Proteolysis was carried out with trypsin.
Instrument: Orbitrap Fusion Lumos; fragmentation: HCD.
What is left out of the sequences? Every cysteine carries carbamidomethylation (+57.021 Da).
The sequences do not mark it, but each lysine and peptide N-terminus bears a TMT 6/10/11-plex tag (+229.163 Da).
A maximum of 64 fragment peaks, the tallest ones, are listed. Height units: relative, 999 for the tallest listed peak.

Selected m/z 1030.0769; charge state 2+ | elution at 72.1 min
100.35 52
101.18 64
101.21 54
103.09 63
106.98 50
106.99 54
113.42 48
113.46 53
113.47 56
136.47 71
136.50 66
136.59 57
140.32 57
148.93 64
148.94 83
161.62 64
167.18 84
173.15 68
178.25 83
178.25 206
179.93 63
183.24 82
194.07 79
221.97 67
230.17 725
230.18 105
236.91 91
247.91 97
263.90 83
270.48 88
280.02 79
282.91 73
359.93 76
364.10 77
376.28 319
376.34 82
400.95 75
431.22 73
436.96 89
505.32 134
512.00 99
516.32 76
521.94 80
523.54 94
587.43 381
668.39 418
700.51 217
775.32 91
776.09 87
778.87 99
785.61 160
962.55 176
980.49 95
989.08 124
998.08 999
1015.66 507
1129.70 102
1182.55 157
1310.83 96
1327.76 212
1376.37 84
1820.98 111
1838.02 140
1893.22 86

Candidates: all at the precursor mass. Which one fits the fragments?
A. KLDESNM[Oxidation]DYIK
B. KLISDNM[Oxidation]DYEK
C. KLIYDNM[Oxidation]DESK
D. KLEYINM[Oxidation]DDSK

Selected: B, KLISDNM[Oxidation]DYEK. For the b and y ions, the match counts are 3 for A, 7 for B, 3 for C and 3 for D.

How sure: almost certain, 99%
Annotated peaks: tag ion = 230.17; y1 = 376.28; y2 = 505.32; b1 = 587.43; y3 = 668.39; b2 = 700.51; a3 = 785.61; y6-CH4SO = 980.49; precursor-CH4SO^2 = 998.08; b5 = 1015.66; b6 = 1129.70; y8-CH4SO = 1182.55; b8-CH4SO = 1327.76